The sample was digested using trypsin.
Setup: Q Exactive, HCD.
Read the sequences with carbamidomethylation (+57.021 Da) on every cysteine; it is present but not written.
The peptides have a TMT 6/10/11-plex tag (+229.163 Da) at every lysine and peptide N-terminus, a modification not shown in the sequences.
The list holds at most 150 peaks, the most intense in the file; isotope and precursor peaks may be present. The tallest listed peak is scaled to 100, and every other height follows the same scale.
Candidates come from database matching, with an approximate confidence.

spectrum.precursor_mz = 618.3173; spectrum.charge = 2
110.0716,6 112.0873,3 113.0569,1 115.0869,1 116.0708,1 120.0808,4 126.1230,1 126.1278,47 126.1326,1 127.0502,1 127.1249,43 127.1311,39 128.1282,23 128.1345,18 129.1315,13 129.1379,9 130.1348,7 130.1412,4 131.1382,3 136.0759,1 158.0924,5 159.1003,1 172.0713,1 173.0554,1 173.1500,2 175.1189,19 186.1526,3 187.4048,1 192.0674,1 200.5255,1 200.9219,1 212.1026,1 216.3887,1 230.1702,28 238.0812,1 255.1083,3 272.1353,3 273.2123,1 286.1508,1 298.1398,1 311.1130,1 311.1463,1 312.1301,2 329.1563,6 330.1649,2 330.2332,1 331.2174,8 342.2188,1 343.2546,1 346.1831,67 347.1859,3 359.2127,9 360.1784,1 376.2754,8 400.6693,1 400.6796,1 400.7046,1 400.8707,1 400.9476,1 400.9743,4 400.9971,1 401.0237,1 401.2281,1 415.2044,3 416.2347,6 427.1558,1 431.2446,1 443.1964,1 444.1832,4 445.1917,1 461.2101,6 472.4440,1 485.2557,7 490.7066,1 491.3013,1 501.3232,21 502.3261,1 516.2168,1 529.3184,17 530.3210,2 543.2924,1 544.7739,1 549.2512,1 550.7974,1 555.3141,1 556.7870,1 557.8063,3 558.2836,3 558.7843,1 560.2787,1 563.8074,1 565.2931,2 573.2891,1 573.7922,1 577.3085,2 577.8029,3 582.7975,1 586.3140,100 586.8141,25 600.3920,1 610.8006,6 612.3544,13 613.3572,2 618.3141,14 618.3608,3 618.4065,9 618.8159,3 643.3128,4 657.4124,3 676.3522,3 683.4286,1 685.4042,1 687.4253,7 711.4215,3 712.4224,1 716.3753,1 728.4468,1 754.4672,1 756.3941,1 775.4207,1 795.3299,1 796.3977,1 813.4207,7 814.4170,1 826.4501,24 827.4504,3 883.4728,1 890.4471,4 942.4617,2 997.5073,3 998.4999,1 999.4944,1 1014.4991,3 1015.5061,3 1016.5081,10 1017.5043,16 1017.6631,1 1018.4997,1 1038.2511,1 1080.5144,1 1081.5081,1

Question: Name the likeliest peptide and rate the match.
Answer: EGIM(ox)VN(deam)GNR [99%]

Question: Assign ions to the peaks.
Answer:
- y1 +R, 175.1189
- y3 +GN, 346.1831
- y4 +N(deam), 461.2101
- y5 +V, 560.2787
- b1 +E, 359.2127
- b2 +G, 416.2347
- b3 +I, 529.3184
- b4 +M(ox), 676.3522
- b5 +V, 775.4207
- b6 +N(deam), 890.4471
- y1-NH3, 158.0924
- y2-NH3, 272.1353
- y3-NH3, 329.1563
- y4-H2O, 443.1964
- y4-NH3, 444.1832
- y6-CH4SO, 643.3128
- y8-CH4SO, 813.4207
- b4-CH4SO, 612.3544
- b5-CH4SO, 711.4215
- b6-CH4SO, 826.4501
- b7-CH4SO, 883.4728
- a1, 331.2174
- a3, 501.3232
- precursor-CH4SO++, 586.3140
- precursor++, 618.3141
- immonium R-NH3, 112.0873
- tag ion, 230.1702
- tag reporter, 126.1230
- tag reporter, 126.1278
- tag reporter, 126.1326
- tag reporter, 127.1249
- tag reporter, 127.1311
- tag reporter, 128.1282
- tag reporter, 128.1345
- tag reporter, 129.1315
- tag reporter, 129.1379
- tag reporter, 130.1348
- tag reporter, 130.1412
- tag reporter, 131.1382
- y3 isotope, 347.1859
- a3 isotope, 502.3261
- b3 isotope, 530.3210
- precursor-CH4SO++ isotope, 586.8141
- b4-CH4SO isotope, 613.3572
- precursor++ isotope, 618.8159
- b5-CH4SO isotope, 712.4224
- y8-CH4SO isotope, 814.4170
- b6-CH4SO isotope, 827.4504

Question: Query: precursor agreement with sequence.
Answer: Theory gives m/z 618.3162; the error is then +1.8 ppm.

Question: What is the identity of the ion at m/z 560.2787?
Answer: Ion y5 is the peak at m/z 560.2787: the last 5 residues (VNGNR), charge 1+.